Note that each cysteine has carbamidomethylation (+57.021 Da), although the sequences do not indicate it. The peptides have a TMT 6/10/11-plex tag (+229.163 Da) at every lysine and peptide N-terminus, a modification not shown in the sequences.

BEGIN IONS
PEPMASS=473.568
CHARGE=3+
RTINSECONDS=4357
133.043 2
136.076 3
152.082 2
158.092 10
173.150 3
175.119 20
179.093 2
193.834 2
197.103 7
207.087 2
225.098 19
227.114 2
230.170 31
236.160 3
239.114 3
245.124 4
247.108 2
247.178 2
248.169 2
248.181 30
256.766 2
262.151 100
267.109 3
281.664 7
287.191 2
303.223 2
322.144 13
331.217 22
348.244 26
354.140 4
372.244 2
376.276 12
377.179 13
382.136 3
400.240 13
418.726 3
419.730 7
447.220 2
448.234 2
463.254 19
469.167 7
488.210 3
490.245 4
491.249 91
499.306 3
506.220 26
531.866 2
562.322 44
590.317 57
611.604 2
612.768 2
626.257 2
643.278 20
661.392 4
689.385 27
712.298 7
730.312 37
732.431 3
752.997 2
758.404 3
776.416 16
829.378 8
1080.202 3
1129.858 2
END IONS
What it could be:
1) TCVVSHEDSR (prob. 0.99)
Modified residues: only the fixed ones
Chemical formula: C54[13C]4H96N17[15N]O21S
Intensity explained: 81%
Bond coverage: 9 of 9
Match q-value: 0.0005
Peptide ends: one end was not made by the enzyme
Order taken from the database: none
Annotated peaks:
  175.119 y1
  262.151 y2
  377.179 y3
  506.220 y4
  643.278 y5
  322.144 y5++
  730.312 y6
  829.378 y7
  331.217 b1
  491.249 b2
  590.317 b3
  689.385 b4
  776.416 b5
  158.092 y1-NH3
  245.124 y2-NH3
  488.210 y4-H2O
  626.257 y5-NH3
  712.298 y6-H2O
  758.404 b5-H2O
  448.234 b6-H2O++
  303.223 a1
  463.254 a2
  562.322 a3
  661.392 a4
  197.103 internal-SH-CO
  207.087 internal-SH-H2O
  225.098 internal-SH
  239.114 internal-HE-CO
  267.109 internal-HE
  354.140 internal-SHE
  382.136 internal-HED
  469.167 internal-SHED
  133.043 imm. C(cam)
  230.170 cleaved tag

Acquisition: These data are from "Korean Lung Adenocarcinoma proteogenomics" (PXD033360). The origin of the sample is Homo sapiens. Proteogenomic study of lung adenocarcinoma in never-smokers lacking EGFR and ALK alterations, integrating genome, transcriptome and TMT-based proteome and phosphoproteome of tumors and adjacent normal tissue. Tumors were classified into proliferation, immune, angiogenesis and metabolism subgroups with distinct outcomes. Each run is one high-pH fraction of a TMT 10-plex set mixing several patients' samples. Sample conditions: material: lung tissue; clinical group: never-smoker lung adenocarcinoma without EGFR or ALK alteration; extract: tryptic peptides, high-pH reversed-phase fraction, global proteome; fraction: 21. Cleavage enzyme: trypsin. Instrument used: Q Exactive. Fragmentation used: HCD.